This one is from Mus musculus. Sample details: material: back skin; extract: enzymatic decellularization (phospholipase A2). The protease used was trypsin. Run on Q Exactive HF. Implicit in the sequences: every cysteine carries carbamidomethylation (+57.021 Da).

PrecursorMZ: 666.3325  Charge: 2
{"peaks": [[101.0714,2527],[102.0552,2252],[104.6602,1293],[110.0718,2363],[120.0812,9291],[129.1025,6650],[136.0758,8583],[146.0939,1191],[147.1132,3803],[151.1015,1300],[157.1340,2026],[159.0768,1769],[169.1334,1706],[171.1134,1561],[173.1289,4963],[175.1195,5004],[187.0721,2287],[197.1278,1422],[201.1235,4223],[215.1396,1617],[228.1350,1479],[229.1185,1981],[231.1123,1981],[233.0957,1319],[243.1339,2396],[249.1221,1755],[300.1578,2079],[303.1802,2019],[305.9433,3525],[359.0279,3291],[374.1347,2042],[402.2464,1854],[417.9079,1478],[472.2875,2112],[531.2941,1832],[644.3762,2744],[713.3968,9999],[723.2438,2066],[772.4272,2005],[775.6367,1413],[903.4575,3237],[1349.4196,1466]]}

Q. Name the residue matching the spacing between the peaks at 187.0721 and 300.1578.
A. Delta = 113.0857; match: leucine or isoleucine (L/I) (residue mass 113.0841).

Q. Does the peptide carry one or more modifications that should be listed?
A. No, none.

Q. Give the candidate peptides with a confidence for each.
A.
- ADLEMQIENLR - firm, 99%

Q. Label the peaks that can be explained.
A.
101.07 → imm Q
102.06 → imm E
159.08 → a2
175.12 → y1
187.07 → b2
300.16 → b3
402.25 → y3
531.29 → y4
644.38 → y5
772.43 → y6
903.46 → y7

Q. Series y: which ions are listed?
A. y1, y3, y4, y5, y6 and y7.

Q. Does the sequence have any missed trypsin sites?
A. Missed cleavages: none.